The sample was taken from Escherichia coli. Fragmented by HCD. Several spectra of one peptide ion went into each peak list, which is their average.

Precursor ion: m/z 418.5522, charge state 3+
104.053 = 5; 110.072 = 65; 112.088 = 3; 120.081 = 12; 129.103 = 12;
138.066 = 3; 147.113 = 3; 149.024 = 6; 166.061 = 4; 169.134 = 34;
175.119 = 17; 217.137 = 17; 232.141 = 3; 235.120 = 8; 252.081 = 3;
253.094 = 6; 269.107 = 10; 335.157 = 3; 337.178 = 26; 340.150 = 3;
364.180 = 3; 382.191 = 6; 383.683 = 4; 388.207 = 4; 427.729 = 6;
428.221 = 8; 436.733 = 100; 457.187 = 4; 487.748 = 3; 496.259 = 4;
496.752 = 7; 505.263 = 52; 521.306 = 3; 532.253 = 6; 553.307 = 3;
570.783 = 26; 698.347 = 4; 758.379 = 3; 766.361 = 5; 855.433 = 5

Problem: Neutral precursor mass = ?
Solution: In daltons, 1252.635, from (m/z − 1.00728) × 3.

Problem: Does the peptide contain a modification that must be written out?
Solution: No, there is none to report.

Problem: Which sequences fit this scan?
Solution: LMHPSREVER (99%)

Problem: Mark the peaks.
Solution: 175.119 -> y1+ | 388.207 -> y6++ | 436.733 -> y7++ | 505.263 -> y8++ | 337.178 -> y8+++ | 570.783 -> y9++ | 382.191 -> b3+ | 758.379 -> y6-NH3+ | 855.433 -> y7-NH3+ | 427.729 -> y7-H2O++ | 428.221 -> y7-NH3++ | 496.259 -> y8-H2O++ | 496.752 -> y8-NH3++ | 364.180 -> b3-H2O+ | 217.137 -> a2+ | 235.120 -> internal HP | 269.107 -> internal MH | 698.347 -> internal PSREVE | 104.053 -> imm M | 110.072 -> imm H | 112.088 -> imm R-NH3